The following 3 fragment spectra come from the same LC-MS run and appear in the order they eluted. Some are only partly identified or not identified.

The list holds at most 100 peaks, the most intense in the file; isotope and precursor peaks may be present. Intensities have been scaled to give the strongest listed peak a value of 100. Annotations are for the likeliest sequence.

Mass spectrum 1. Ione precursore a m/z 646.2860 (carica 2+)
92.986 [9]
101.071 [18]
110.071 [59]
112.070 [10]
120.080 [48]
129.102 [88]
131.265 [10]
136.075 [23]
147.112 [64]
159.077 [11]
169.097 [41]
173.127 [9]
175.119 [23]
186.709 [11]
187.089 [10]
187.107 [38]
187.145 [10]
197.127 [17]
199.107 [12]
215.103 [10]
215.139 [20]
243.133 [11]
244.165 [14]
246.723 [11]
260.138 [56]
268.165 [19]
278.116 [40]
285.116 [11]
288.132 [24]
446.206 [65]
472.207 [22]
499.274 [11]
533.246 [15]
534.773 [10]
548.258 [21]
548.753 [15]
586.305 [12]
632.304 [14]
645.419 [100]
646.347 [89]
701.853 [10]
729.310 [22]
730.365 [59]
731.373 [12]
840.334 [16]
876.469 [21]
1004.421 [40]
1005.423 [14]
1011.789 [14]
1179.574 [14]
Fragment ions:
175.119	y1 +R
472.207	y3 +HC[Carbamidomethyl]
729.310	y6 +AAD
1004.421	y8 +FQ
288.132	b2 +TW
840.334	y7-NH3
260.138	a2
533.246	int WFQA
101.071	imm Q
110.071	imm H
120.080	imm F
1005.423	y8 isotope
ID: TWFQAADHC[Carbamidomethyl]R
Est. probability: 50%

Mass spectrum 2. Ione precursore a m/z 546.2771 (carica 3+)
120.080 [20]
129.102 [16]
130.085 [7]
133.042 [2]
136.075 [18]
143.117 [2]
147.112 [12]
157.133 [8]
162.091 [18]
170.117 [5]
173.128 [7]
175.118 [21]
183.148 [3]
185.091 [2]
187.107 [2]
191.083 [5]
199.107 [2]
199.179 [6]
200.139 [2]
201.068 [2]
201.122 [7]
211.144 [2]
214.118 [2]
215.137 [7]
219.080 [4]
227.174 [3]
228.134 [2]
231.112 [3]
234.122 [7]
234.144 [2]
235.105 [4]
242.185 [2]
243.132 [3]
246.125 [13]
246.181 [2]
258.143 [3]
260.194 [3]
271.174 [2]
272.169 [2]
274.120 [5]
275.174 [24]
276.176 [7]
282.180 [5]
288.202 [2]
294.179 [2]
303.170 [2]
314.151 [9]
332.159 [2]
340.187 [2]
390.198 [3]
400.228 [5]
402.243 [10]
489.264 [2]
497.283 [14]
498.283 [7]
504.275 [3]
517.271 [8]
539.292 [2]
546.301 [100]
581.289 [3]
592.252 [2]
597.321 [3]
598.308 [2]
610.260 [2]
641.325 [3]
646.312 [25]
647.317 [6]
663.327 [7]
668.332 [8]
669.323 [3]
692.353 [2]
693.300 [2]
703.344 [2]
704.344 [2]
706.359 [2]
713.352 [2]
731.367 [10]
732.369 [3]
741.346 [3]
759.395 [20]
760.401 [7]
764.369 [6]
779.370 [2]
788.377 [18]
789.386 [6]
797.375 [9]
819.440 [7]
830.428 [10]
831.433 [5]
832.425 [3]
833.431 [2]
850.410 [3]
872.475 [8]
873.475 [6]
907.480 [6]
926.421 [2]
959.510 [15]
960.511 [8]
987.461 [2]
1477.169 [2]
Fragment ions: -
ID: unassigned

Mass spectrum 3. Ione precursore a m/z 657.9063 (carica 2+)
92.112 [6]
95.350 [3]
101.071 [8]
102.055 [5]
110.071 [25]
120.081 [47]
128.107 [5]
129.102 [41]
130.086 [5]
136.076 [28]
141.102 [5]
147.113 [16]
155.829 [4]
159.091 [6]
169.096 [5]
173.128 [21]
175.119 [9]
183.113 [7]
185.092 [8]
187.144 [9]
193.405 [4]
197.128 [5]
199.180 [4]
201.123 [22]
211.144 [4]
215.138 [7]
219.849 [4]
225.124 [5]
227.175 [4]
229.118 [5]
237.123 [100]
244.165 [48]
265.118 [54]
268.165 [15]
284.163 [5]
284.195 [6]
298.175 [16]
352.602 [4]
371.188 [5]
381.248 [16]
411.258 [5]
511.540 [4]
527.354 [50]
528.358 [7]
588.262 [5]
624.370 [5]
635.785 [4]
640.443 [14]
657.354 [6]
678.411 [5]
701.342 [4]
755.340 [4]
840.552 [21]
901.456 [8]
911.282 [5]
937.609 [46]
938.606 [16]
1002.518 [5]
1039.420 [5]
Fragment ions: -
ID: unassigned

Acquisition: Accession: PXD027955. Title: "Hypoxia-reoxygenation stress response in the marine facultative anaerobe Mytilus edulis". The sample was obtained from Mytilus edulis. The sample: material: digestive gland mitochondria; extract: phosphoprotein enrichment; treatment: normoxic control. The digesting enzyme was trypsin. Instrument = Q Exactive.